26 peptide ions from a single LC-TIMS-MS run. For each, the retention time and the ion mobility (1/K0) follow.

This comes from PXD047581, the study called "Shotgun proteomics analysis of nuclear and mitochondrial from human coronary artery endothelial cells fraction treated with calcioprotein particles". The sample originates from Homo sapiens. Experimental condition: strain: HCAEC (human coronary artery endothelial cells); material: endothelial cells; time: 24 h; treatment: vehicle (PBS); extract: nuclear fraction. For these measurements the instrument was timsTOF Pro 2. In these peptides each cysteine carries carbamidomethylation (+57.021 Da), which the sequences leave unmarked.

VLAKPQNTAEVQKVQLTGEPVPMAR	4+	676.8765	26.7	0.989
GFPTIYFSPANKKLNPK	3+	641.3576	29.1	0.966
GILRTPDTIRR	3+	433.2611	13.7	0.745
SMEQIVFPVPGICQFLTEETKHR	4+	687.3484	50.2	0.885
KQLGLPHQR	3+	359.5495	8.1	0.714
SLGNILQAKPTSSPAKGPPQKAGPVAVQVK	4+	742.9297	24.7	0.986
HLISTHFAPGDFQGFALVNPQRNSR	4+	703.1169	37.6	1.022
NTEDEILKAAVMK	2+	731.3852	28.9	1.017
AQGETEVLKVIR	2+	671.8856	21.6	0.962
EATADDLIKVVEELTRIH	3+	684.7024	52.3	0.914
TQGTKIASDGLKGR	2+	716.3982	8.4	1.050
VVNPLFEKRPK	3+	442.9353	14.1	0.745
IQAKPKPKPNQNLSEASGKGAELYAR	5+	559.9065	11.7	0.907
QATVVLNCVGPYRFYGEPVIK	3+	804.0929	40.8	0.956
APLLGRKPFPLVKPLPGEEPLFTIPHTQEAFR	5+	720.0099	43.6	1.026
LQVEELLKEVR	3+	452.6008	36.7	0.799
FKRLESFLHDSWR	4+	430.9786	26.0	0.792
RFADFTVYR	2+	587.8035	23.3	0.904
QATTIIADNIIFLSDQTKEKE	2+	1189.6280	43.3	1.331
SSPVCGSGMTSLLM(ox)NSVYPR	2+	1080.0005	40.3	1.189
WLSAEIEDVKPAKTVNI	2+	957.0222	36.9	1.194
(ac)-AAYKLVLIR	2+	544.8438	38.2	0.886
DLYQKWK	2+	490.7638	14.3	0.840
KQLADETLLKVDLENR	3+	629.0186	28.3	0.929
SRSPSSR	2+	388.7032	10.3	0.747
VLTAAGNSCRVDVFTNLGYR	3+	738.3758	34.3	0.995